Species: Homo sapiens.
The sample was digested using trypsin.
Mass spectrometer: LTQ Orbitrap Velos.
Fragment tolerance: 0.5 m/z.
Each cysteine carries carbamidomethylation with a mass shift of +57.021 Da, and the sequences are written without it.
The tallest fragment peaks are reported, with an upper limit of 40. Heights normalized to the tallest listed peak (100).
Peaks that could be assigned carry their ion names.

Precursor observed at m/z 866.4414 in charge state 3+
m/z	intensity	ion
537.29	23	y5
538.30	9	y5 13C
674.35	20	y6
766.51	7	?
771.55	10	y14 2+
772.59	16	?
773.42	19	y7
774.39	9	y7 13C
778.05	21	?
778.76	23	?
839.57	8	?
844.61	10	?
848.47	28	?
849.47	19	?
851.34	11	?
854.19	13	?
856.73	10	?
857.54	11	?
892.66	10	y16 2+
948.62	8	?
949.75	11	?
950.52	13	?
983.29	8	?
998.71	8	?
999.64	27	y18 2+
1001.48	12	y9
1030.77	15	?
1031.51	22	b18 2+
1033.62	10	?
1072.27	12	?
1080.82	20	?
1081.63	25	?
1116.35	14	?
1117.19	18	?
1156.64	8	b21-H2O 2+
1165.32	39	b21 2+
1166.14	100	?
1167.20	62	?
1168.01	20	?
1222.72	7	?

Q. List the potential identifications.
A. TYTAYVDLEK(+8.01)DFAAEVVHPGDLK(+8.01)
Certainty: secure, 99%
Other contenders: n/a

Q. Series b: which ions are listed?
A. b18 and b21.

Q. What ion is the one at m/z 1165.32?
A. At m/z 1165.32: b21 2+, corresponding to the first 21 residues (TYTAYVDLEKDFAAEVVHPGD), charge 2+.

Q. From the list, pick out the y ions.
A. y5, y6, y7, y9, y14, y16 and y18.

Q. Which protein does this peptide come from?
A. Tyrosine--tRNA ligase, cytoplasmic (YARS1, P54577), residues 288 to 310.